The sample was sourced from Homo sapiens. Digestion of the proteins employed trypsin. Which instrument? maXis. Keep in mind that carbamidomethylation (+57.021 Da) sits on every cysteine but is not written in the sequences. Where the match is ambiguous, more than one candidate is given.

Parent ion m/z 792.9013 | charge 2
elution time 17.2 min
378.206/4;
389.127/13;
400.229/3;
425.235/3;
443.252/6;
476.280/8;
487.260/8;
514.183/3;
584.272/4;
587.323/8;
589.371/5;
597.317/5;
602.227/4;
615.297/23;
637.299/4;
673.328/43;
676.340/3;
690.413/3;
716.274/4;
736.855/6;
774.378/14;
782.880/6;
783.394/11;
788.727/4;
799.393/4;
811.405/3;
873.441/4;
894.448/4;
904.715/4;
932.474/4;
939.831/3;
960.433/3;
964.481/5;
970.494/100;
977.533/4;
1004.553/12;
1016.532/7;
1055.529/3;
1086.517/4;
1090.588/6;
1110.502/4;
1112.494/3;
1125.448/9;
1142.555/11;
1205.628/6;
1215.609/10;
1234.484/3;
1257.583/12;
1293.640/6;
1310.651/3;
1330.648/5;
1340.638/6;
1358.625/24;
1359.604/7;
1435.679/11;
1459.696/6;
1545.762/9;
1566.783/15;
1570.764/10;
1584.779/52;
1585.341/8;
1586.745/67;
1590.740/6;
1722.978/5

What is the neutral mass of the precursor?
Take the m/z, subtract 1.00728, multiply what remains by 2, and you get 1583.788 Da.

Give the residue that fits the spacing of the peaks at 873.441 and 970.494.
The gap amounts to 97.053; the matching residue is proline (P) at residue mass 97.053.

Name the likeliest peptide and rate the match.
LLTDGDPTVGETNPR
Estimated confidence: 98%
Other candidates: n/a

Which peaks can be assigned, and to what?
425.235 is b4-H2O, 443.252 is b4, 487.260 is y4, 615.297 is b6, 673.328 is y6, 873.441 is y8, 894.448 is b9-H2O, 970.494 is y9, 1142.555 is y11, 1257.583 is y12, 1358.625 is y13

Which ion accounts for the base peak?
The signal at m/z 970.494 is annotated y9: the last 9 residues (PTVGETNPR), charge 1+.